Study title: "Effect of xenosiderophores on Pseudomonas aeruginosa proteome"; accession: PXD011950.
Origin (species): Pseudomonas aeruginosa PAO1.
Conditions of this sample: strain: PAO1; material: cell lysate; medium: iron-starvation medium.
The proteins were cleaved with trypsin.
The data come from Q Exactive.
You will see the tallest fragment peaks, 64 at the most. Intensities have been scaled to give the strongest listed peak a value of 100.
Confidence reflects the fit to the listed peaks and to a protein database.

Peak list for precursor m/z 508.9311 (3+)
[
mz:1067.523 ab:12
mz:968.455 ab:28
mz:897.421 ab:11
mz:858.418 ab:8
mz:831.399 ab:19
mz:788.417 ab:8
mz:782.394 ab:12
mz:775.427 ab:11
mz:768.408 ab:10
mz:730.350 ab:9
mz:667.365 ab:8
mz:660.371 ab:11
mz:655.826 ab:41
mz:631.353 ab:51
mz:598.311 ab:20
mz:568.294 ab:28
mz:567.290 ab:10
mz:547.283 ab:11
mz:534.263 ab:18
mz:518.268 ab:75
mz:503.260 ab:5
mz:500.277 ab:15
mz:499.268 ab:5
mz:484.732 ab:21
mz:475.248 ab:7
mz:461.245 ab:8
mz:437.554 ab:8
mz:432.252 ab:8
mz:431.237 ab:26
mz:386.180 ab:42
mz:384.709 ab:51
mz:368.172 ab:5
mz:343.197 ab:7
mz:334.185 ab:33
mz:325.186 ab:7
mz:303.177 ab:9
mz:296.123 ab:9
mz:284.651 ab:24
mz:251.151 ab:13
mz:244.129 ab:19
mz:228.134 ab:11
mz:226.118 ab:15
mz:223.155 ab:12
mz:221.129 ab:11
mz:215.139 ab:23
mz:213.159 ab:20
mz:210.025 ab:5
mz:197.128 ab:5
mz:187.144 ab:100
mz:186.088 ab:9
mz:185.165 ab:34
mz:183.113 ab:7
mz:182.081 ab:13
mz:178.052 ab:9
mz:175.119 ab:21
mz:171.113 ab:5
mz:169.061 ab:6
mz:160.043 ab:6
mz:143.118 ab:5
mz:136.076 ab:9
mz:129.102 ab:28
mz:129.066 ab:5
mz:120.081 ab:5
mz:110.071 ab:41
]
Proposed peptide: TIDKVADDVHQQR
ID confidence: almost certain
Calculated monoisotopic mass: 1523.7692 Da; Intensity explained: 48%; Bonds covered: 12 of 12; Order taken from the database: none
Labelled peaks: 110.071: imm(H), 143.118: internal-VA-CO, 171.113: internal-VA, 175.119: y1, 187.144: a2, 197.128: b2-H2O, 215.139: b2, 244.129: internal-DK, 284.651: y4++, 303.177: y2, 334.185: y5++, 343.197: internal-DKV, 431.237: y3, 437.554: y11+++, 475.248: y12+++, 484.732: y8++, 503.260: parent-NH3+++, 534.263: y9++, 568.294: y4, 598.311: y10++, 655.826: y11++, 667.365: y5, 782.394: y6, 858.418: b8, 897.421: y7, 968.455: y8, 1067.523: y9